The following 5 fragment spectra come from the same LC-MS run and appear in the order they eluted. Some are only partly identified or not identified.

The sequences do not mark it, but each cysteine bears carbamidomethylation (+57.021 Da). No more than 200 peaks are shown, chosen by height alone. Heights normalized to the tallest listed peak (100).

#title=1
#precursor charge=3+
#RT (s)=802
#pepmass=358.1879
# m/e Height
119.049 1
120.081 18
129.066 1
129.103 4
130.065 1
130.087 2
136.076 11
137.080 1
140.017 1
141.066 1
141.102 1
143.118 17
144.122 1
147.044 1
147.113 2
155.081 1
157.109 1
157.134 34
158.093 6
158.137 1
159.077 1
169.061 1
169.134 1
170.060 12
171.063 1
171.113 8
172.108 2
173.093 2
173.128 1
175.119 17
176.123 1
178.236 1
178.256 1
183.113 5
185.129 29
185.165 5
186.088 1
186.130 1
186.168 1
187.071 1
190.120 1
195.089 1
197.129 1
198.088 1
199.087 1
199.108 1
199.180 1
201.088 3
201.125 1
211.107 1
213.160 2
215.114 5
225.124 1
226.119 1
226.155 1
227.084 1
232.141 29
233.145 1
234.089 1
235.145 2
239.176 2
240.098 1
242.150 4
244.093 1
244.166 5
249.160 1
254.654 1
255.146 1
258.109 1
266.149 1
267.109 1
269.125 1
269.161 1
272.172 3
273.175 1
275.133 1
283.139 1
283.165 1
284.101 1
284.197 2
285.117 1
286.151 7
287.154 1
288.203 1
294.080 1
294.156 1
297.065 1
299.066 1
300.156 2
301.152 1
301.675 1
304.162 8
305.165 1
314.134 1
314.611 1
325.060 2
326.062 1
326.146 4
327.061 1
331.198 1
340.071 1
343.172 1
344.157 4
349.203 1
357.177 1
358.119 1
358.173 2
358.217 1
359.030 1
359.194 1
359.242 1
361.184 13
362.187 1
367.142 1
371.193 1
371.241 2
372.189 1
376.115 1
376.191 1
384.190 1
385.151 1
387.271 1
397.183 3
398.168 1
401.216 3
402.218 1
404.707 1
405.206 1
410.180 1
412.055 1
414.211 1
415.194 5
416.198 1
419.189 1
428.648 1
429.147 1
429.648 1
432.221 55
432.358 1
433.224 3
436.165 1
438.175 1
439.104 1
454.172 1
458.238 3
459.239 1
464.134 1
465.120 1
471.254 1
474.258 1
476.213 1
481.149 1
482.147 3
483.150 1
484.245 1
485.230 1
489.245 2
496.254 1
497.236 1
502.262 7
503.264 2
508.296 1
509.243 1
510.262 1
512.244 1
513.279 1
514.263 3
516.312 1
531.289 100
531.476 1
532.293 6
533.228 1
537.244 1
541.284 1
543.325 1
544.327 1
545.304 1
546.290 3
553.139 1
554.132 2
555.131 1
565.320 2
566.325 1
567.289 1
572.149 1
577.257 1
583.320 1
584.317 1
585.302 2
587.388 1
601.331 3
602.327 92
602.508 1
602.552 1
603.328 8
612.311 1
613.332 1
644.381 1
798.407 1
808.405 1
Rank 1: YVGGEGHVPR picked at isotope +2
Reliability: 80%
Alternatives: none of these - 20%
Annotation:
175.119  y1
272.172  y2
371.241  y3
508.296  y4
254.654  y4 2+
565.320  y5
283.165  y5 2+
808.405  y8
404.707  y8 2+
157.109  y1-H2O
158.093  y1-NH3
255.146  y2-NH3
235.145  a2
136.076  imm. Y
137.080  imm. Y isotope
176.123  y1 isotope
273.175  y2 isotope
405.206  y8 2+ isotope
566.325  y5 isotope

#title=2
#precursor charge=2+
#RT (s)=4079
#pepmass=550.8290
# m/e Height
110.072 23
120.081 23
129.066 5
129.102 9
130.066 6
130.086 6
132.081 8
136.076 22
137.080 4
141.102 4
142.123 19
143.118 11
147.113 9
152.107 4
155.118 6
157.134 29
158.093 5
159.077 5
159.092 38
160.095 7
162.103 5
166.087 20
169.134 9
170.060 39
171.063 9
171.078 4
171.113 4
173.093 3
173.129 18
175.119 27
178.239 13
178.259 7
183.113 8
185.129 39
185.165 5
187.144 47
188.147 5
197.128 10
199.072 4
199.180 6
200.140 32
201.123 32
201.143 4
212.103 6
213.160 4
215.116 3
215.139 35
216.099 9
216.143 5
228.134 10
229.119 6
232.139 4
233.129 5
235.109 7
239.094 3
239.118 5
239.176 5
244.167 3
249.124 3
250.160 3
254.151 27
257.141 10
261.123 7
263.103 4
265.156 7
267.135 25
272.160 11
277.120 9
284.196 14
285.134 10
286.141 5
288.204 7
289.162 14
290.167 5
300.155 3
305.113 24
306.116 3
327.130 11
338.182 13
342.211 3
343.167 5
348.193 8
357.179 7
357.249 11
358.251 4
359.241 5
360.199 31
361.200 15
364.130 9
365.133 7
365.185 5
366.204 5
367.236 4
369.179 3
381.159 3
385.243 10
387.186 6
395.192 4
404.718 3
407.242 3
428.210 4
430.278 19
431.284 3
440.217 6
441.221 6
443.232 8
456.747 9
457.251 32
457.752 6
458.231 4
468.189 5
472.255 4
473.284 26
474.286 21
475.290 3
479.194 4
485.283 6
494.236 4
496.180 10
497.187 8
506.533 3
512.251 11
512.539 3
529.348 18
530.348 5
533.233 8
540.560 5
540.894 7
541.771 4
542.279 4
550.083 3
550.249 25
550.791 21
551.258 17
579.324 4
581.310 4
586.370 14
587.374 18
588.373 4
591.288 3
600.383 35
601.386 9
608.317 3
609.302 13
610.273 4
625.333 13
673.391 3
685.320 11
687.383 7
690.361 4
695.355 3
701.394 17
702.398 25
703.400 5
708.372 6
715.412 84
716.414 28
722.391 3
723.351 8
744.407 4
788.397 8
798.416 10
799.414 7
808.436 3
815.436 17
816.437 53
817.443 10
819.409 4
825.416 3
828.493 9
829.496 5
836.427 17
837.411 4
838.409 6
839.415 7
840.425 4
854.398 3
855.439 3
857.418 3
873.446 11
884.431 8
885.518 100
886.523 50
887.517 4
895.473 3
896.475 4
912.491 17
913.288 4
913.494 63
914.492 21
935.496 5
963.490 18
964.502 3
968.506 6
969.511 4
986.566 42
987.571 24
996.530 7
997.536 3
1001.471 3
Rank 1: ITGIDAVAALR picked at isotope +1
Reliability: 99%
Share of listed intensity explained: 29%; Protein: YcfA-like protein (Moth_0298, Q2RLQ7); Species: Moorella thermoacetica
Annotation:
175.119  y1
288.204  y2
359.241  y3
430.278  y4
529.348  y5
600.383  y6
715.412  y7
828.493  y8
885.518  y9
986.566  y10
215.139  b2
272.160  b3
385.243  b4
158.093  y1-NH3
342.211  y3-NH3
197.128  b2-H2O
254.151  b3-H2O
367.236  b4-H2O
187.144  a2
244.167  a3
357.249  a4
286.141  internal-GID
300.155  internal-IDA
357.179  internal-GIDA
387.186  internal-TGID
188.147  a2 isotope
216.143  b2 isotope
358.251  a4 isotope
431.284  y4 isotope
530.348  y5 isotope
601.386  y6 isotope
716.414  y7 isotope
829.496  y8 isotope
886.523  y9 isotope
987.571  y10 isotope

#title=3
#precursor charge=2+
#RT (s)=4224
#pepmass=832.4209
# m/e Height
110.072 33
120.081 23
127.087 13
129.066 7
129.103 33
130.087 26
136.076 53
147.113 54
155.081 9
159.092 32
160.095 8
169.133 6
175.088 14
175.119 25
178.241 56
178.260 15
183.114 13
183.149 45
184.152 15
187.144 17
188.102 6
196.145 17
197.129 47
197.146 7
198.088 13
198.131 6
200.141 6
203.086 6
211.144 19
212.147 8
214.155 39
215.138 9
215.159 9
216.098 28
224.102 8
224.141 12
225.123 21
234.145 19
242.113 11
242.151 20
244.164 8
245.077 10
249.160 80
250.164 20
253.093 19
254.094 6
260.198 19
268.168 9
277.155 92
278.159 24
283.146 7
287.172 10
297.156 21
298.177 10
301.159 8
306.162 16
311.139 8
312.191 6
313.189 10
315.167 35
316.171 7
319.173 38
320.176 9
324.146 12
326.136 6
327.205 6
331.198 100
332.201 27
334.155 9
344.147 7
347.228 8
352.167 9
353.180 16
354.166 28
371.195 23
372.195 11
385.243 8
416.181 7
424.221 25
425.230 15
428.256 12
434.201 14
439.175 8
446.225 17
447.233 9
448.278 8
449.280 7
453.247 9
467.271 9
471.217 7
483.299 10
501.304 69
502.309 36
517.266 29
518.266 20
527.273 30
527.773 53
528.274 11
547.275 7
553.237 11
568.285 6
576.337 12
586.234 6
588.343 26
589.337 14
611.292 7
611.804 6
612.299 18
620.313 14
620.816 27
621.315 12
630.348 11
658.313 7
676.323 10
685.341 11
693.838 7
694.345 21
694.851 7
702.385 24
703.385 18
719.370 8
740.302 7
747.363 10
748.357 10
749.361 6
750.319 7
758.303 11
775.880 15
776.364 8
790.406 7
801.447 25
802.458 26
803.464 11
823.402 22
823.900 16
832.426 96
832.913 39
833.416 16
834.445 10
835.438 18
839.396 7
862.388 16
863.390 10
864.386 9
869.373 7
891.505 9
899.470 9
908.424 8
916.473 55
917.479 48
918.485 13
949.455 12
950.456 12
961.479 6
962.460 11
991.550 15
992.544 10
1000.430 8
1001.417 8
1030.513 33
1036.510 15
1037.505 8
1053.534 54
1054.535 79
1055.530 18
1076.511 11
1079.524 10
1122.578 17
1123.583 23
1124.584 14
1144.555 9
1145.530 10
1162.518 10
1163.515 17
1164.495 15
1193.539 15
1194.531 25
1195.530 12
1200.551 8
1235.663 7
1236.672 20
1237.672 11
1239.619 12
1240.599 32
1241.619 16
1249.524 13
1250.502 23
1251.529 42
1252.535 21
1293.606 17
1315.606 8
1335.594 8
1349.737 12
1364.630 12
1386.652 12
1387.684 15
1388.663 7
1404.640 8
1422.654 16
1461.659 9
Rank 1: LYFWHDVNSPGSLK picked at isotope +1
Reliability: 99%
Share of listed intensity explained: 40%
Annotation:
147.113  y1
260.198  y2
347.228  y3
501.304  y5
588.343  y6
702.385  y7
801.447  y8
916.473  y9
1053.534  y10
527.273  y10 2+
1239.619  y11
620.313  y11 2+
693.838  y12 2+
277.155  b2
424.221  b3
747.363  b5
862.388  b6
1162.518  b9
129.103  y1-H2O
130.087  y1-NH3
483.299  y5-H2O
685.341  y7-NH3
1036.510  y10-NH3
611.804  y11-NH3 2+
1145.530  b9-NH3
249.160  a2
719.370  a5
823.402  precursor-NH3 2+
224.102  internal-SPG-H2O
242.113  internal-SPG
416.181  internal-DVNS
439.175  internal-WHD
471.217  internal-FWH
110.072  imm. H
120.081  imm. F
136.076  imm. Y
159.092  imm. W
160.095  imm. W isotope
250.164  a2 isotope
278.159  b2 isotope
502.309  y5 isotope
527.773  y10 2+ isotope
528.274  y10 2+ 2nd isotope
620.816  y11 2+ isotope
621.315  y11 2+ 2nd isotope
694.345  y12 2+ isotope
694.851  y12 2+ 2nd isotope
703.385  y7 isotope
802.458  y8 isotope
803.464  y8 2nd isotope
823.900  precursor-NH3 2+ isotope
863.390  b6 isotope
864.386  b6 2nd isotope
917.479  y9 isotope
918.485  y9 2nd isotope
1037.505  y10-NH3 isotope
1054.535  y10 isotope
1055.530  y10 2nd isotope
1163.515  b9 isotope

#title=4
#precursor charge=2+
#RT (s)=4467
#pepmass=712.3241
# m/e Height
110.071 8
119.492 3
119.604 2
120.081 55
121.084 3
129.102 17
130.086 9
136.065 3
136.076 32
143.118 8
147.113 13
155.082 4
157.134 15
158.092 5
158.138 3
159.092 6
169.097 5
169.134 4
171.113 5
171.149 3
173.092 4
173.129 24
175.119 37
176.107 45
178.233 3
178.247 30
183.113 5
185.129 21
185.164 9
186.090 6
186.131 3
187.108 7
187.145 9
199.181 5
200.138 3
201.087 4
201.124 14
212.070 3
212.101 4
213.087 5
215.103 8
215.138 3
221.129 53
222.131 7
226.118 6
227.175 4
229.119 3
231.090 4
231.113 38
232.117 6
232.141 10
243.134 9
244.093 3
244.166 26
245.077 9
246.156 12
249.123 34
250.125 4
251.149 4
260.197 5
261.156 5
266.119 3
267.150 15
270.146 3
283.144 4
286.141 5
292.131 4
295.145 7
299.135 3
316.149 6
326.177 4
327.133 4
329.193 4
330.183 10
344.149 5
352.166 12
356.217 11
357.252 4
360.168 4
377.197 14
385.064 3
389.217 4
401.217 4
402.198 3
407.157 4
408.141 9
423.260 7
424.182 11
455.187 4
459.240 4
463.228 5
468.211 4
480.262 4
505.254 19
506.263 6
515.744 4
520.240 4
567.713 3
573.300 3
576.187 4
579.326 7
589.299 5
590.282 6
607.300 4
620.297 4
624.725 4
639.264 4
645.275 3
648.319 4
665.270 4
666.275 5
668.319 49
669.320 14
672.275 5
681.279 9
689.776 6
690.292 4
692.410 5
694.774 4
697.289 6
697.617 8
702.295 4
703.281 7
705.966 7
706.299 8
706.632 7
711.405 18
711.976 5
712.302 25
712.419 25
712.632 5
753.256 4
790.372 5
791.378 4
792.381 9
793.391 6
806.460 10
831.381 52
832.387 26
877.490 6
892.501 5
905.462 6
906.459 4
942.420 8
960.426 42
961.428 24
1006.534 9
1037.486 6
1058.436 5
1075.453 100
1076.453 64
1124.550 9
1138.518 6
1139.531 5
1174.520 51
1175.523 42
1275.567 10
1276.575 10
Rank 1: FTVDEYYQMAR picked at isotope +1
Reliability: 99%
Share of listed intensity explained: 53%
Annotation:
175.119  y1
246.156  y2
377.197  y3
505.254  y4
668.319  y5
831.381  y6
960.426  y7
1075.453  y8
1174.520  y9
1275.567  y10
249.123  b2
158.092  y1-NH3
360.168  y3-NH3
942.420  y7-H2O
231.113  b2-H2O
330.183  b3-H2O
221.129  a2
173.129  internal-TV-CO
183.113  internal-TV-H2O
187.108  internal-VD-CO
201.124  internal-TV
215.103  internal-VD
245.077  internal-DE
292.131  internal-YQ
316.149  internal-TVD
327.133  internal-YY
408.141  internal-DEY
120.081  imm. F
136.076  imm. Y
121.084  imm. F isotope
222.131  a2 isotope
232.117  b2-H2O isotope
250.125  b2 isotope
669.320  y5 isotope
832.387  y6 isotope
961.428  y7 isotope
1076.453  y8 isotope
1175.523  y9 isotope
1276.575  y10 isotope

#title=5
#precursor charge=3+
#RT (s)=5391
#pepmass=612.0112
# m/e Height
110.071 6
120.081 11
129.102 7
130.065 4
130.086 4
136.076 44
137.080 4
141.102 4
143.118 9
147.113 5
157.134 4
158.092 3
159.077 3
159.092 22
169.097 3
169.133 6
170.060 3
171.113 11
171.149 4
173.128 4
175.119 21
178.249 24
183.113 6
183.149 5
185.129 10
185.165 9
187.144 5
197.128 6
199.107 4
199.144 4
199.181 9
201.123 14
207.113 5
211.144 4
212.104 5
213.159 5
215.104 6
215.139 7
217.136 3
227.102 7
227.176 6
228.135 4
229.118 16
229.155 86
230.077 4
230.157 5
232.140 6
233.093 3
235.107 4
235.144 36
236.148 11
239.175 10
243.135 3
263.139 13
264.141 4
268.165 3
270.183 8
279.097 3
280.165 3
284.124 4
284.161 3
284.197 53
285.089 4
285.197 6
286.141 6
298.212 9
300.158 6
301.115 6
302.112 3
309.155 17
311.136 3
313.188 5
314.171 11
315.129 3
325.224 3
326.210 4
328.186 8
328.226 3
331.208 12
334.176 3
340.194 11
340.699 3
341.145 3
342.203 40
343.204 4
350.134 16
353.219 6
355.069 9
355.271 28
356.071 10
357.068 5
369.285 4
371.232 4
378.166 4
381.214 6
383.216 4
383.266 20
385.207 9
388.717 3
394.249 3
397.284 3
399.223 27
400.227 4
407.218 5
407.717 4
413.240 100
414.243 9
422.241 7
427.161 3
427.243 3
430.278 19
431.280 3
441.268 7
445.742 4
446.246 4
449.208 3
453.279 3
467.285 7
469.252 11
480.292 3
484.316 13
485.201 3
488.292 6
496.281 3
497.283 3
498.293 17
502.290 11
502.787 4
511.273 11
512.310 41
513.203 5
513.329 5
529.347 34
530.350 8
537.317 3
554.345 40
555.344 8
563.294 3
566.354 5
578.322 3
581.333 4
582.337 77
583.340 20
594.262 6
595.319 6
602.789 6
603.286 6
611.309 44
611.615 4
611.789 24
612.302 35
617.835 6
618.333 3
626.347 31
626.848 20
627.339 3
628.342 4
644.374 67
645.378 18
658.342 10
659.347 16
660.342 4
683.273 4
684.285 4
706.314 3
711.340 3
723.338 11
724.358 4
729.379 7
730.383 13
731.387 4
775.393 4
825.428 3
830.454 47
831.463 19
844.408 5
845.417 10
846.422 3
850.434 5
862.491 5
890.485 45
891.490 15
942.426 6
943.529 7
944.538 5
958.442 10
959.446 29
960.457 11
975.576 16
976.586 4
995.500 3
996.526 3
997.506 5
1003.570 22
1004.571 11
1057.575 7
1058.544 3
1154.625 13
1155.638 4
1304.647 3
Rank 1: RPGTGIPPNLWDVVVGR picked at isotope +1
Reliability: 99%
Share of listed intensity explained: 39%; Protein: N-acetylneuraminate synthase (Moth_0756, Q2RKG5); Species: Moorella thermoacetica
Annotation:
175.119  y1
232.140  y2
331.208  y3
430.278  y4
529.347  y5
644.374  y6
830.454  y7
943.529  y8
1057.575  y9
1154.625  y10
626.347  y11 2+
469.252  b5
582.337  b6
340.194  b7 2+
890.485  b9
445.742  b9 2+
1003.570  b10
502.290  b10 2+
158.092  y1-NH3
407.218  y7-NH3 2+
617.835  y11-NH3 2+
554.345  a6
862.491  a9
975.576  a10
268.165  internal-GIP
298.212  internal-VVV
309.155  internal-PPN
314.171  internal-DVV
413.240  internal-DVVV
422.241  internal-IPPN
159.092  imm. W
340.699  b7 2+ isotope
407.717  y7-NH3 2+ isotope
414.243  internal-DVVV isotope
431.280  y4 isotope
446.246  b9 2+ isotope
502.787  b10 2+ isotope
530.350  y5 isotope
555.344  a6 isotope
583.340  b6 isotope
618.333  y11-NH3 2+ isotope
626.848  y11 2+ isotope
645.378  y6 isotope
831.463  y7 isotope
891.490  b9 isotope
944.538  y8 isotope
976.586  a10 isotope
1004.571  b10 isotope
1155.638  y10 isotope

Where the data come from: Source species: Moorella thermoacetica ATCC 39073. Proteins extracted with 1% SDS and 8 M urea, sonicated, trypsin digested, C18 spin column cleanup; EASY-nano-LC 1200 coupled to Orbitrap Fusion Lumos, DDA, label-free. The sample: strain: ATCC 39073. Proteolysis was carried out with trypsin. Setup: Orbitrap Fusion Lumos, HCD.